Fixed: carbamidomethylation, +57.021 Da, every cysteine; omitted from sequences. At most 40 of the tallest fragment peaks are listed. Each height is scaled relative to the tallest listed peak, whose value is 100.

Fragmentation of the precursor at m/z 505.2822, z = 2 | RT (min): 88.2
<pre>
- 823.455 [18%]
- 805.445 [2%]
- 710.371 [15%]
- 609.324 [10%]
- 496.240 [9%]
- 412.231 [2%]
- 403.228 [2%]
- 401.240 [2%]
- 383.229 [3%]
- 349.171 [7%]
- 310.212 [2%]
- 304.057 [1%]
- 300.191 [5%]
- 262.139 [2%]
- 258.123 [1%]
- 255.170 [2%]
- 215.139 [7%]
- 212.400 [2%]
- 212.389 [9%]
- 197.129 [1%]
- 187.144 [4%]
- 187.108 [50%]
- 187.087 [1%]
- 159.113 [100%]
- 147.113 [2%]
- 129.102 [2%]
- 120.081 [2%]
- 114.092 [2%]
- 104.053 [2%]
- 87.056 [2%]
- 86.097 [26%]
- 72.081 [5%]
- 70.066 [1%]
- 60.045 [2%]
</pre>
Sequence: SVLTLFSDK, 0.99
PTMs: none | Elemental formula: C46H76N10O15 | From protein: Vacuolar protein (CNAG_01314, J9VKQ6) | Organism: Cryptococcus neoformans
Identified fragments: 60.05 is a1, 72.08 is V immonium, 86.10 is L/I immonium, 120.08 is F immonium, 129.10 is y1-18, 147.11 is y1, 159.11 is a2, 187.11 is b2, 187.14 is LT-28 internal, 197.13 is LT-18 internal, 215.14 is LT internal, 262.14 is y2, 300.19 is b3, 349.17 is y3, 383.23 is b4-18, 401.24 is b4, 403.23 is y7-18(2+), 412.23 is y7(2+), 496.24 is y4, 609.32 is y5, 710.37 is y6, 805.45 is y7-18, 823.46 is y7

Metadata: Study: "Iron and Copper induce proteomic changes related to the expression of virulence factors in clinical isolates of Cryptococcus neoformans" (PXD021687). organism=Cryptococcus neoformans VNI. Conditions of this sample: strain: clinical isolate 2807 (VNI); material: cytoplasmic protein extract of yeast cells; medium: minimal medium. The digest was prepared with trypsin. Instrument used: Q Exactive HF.